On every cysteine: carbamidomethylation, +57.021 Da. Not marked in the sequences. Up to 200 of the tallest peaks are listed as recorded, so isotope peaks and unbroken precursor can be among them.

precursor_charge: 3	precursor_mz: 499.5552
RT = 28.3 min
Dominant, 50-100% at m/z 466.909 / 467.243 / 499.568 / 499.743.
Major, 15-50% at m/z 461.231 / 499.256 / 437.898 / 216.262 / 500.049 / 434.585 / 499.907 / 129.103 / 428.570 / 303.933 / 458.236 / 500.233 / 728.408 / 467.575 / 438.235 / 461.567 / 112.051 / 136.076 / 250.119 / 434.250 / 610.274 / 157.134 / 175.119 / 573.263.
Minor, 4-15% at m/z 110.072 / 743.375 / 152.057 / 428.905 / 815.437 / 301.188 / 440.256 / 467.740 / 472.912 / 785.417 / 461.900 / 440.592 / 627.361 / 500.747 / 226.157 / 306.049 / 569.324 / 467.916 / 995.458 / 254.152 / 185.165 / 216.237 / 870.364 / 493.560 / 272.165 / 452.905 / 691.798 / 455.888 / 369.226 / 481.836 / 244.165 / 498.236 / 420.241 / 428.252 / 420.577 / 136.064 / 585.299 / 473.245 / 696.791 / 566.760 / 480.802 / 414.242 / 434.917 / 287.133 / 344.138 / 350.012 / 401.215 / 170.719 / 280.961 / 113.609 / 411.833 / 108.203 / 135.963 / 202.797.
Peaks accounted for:
* 175.119 = y1 +R
* 401.215 = y3 +PE
* 458.236 = y4 +G
* 573.263 = y5 +D
* 287.133 = y5(2+)
* 743.375 = y7 +GL
* 995.458 = y9 +HN(deam)
* 566.760 = y10(2+) +H
* 610.274 = y11(2+) +S
* 691.798 = y12(2+) +Y
* 250.119 = a2
* 493.560 = prec-H2O(3+)
* 110.072 = immonium H
* 136.076 = immonium Y
Peptide matches:
* NYSHHN(deam)GLDGPER: very likely, 95%
Formula: C62H89N21O23
Theoretical neutral mass: 1495.6440 Da
Mass error: -0.2 ppm
Matched intensity: 14%
Cleavages seen: 9 of 12
Protein: Metastasis-associated protein MTA3 (Mta3, Q924K8)
Taxon: Mus musculus

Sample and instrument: Taxon: Mus musculus. The sample: genotype: wild type; health: healthy. enzyme=trypsin. The instrument in this experiment was Q Exactive HF-X; ions were fragmented by HCD.